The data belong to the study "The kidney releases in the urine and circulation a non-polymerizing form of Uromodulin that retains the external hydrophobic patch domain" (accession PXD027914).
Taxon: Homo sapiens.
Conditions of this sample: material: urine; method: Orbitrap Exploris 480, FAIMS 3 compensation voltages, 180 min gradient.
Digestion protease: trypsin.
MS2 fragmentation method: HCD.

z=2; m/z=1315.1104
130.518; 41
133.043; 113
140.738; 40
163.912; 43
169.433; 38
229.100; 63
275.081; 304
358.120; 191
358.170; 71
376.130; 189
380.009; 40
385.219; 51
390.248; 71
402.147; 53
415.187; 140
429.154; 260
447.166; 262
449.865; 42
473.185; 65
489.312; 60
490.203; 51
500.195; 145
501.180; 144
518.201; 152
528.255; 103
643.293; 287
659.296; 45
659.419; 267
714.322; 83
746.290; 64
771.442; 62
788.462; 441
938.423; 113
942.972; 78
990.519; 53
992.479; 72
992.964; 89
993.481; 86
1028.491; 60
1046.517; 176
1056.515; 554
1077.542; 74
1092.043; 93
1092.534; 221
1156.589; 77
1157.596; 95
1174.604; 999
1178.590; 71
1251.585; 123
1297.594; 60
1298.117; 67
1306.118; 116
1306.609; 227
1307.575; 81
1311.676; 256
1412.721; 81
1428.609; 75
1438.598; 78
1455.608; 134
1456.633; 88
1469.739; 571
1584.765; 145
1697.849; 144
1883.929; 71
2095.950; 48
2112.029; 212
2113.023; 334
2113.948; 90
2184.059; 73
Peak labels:
y3 390.248
y4 489.312
y6 659.419
y7 788.462
y9 990.519
y10 1077.542
y11 1174.604
y12 1311.676
y13 1412.721
y14 1469.739
y15 1584.765
y16 1697.849
y17 1883.929
y19 2112.029
y19²⁺ 1056.515
y20²⁺ 1092.043
b2 275.081
b3 376.130
b4 447.166
b5 518.201
b7 746.290
b13 1455.608
y7-NH3 771.442
y11-H2O 1156.589
y11-NH3 1157.596
b3-H2O 358.120
b4-H2O 429.154
b5-H2O 500.195
b5-NH3 501.180
b13-NH3 1438.598
a1 133.043
p-H2O²⁺ 1306.118
p-NH3²⁺ 1306.609
int. PM 229.100
int. NTAA 358.170
int. PMWLN(deam) 643.293
y19 isotope 2113.023
Putative IDs:
* C(cam)NTAAPMWLN(deam)GTHPSSDEGIVSRK	99%
PTMs: carbamidomethylation on C1 and deamidation on N10; Formula: C110H173N33O38S2; Matched intensity: 75%; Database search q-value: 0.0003; Protein: Uromodulin (UMOD, P07911); Protein positions: 223-246; Measured neutral mass: 2628.206 Da; Order not fixed by the main ion series: C1-N2, P6-M7, S16-D17, G19-I20, S22-K24